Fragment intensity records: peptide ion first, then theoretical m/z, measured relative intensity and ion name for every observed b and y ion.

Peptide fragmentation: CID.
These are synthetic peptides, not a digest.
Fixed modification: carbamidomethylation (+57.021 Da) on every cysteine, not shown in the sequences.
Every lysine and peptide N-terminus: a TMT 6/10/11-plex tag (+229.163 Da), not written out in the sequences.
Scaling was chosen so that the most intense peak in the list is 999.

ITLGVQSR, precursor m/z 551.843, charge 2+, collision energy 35
175.1190 60 y1
245.1426 80 y4 2+
262.1510 40 y2
343.2543 390 b1
390.2096 30 y3
444.3019 220 b2
489.2780 30 y4
546.2994 170 y5
557.3860 90 b3
614.4075 410 b4
659.3835 200 y6
713.4759 589 b5
760.4312 999 y7
841.5345 420 b6
928.5665 160 b7

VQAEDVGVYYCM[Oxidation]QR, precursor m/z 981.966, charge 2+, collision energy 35
457.2972 111 b2
657.3769 222 b4
772.4039 999 b5
773.3069 222 y5
871.4723 333 b6
928.4937 222 b7
936.3702 222 y6
1027.5621 222 b8
1092.4601 222 y8
1190.6255 111 b9
1191.5286 555 y9
1306.5554 111 y10

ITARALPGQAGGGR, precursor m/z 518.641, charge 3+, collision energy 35
175.1190 20 y1
336.2237 130 b4 2+
343.2543 40 b1
346.1833 40 y4
350.1803 110 y8 2+
371.7423 80 b5 2+
406.7223 10 y9 2+
417.2205 50 y5
428.2843 110 b6 2+
444.3019 20 b2
476.8107 20 b7 2+
505.3214 50 b8 2+
545.2791 30 y6
555.8100 60 y12 2+
569.3507 140 b9 2+
602.3005 70 y7
604.8693 80 b10 2+
606.3338 120 y13 2+
633.3800 110 b11 2+
661.8907 90 b12 2+
671.4402 10 b4
690.4015 240 b13 2+
699.3533 999 y8
812.4373 30 y9
855.5613 20 b6
883.4744 40 y10

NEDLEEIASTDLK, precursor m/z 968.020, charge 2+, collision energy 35
344.2131 70 b1
376.2757 210 y1
473.2557 150 b2
488.7975 70 y7 2+
489.3598 999 y2
588.2827 909 b3
604.3867 130 y3
617.8400 20 y9 2+
701.3668 160 b4
705.4344 130 y4
792.4664 390 y5
830.4093 380 b5
863.5035 539 y6
959.4519 589 b6
976.5876 220 y7
1072.5360 480 b7
1105.6302 260 y8
1143.5731 300 b8
1230.6051 90 b9
1234.6729 160 y9
1331.6528 20 b10
1347.7568 629 y10
1446.6798 789 b11
1462.7838 130 y11
1559.7638 130 b12
1591.8264 50 y12